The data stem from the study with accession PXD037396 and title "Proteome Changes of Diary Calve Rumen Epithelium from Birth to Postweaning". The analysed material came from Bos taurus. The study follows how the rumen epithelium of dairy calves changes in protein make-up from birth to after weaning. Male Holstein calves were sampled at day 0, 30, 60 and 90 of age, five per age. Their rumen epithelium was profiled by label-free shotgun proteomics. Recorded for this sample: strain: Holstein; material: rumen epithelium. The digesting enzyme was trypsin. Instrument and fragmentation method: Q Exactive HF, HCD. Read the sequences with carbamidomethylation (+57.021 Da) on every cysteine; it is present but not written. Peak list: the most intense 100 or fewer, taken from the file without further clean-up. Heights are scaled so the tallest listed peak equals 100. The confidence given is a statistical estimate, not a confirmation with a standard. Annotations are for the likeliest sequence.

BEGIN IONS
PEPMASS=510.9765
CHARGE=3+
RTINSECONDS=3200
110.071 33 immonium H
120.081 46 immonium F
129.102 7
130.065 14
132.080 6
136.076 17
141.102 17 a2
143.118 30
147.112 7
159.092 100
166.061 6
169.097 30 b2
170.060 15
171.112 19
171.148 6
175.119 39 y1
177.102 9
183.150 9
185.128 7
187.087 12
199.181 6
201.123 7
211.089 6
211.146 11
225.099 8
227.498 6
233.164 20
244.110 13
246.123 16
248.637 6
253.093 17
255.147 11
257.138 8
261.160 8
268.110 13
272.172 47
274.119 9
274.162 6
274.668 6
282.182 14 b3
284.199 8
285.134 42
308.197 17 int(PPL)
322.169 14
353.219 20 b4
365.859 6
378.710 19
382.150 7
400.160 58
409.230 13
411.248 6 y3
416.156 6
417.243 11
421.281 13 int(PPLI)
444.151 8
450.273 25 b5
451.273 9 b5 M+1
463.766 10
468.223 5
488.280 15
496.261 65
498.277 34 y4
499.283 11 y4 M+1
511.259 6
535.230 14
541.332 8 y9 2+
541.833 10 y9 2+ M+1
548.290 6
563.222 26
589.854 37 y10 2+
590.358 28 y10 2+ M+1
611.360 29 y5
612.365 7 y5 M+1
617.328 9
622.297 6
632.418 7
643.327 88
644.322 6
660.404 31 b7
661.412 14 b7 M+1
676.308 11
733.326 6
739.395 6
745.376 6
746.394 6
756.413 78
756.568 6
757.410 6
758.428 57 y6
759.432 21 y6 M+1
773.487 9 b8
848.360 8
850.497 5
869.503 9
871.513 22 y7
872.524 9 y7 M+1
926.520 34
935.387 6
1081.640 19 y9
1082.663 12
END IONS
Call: PALAPPLIFISHVR [firm, 99%]
Chemical formula: C74H119N19O16
Monoisotopic mass: 1529.9082 Da
Explained intensity: 35%
Bond coverage: 10 of 13
Source protein: Transient receptor potential cation channel subfamily M member 4 (TRPM4, A0AAA9TX06)
Residues: 1067-1080
Organism: Bos taurus
Neutral mass: 1529.908 Da
Residues whose order the peaks leave open: P1-A2, P6-L7, H12-V13